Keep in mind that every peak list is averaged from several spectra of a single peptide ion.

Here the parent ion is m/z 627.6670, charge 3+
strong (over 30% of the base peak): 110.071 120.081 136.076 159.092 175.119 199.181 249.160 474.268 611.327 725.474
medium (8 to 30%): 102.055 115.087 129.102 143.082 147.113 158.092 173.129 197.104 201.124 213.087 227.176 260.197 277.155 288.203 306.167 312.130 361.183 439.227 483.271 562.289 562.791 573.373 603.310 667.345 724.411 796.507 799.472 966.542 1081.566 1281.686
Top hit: LYVSHSLDEILHLADR - 0.99
Mods: none
Elemental formula: C84H133N23O26
Theoretical neutral mass: 1879.9792 Da
Protein: Molybdenum import ATP-binding protein ModC (modC, P09833)
Taxon: Escherichia coli
Ions assigned:
102.055: imm(E)
110.071: imm(H)
136.076: imm(Y)
158.092: y1-NH3
173.129: internal SL-CO
175.119: y1
199.181: internal IL-CO
201.124: internal SL
227.176: internal IL
249.160: a2
277.155: b2
306.167: y5(2+)
312.130: internal SHS
361.183: y3
474.268: y4
611.327: y5
724.411: y6
966.542: y8
1081.566: y9
1281.686: y11

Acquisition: Biological source: Escherichia coli. Peptide fragmentation: HCD.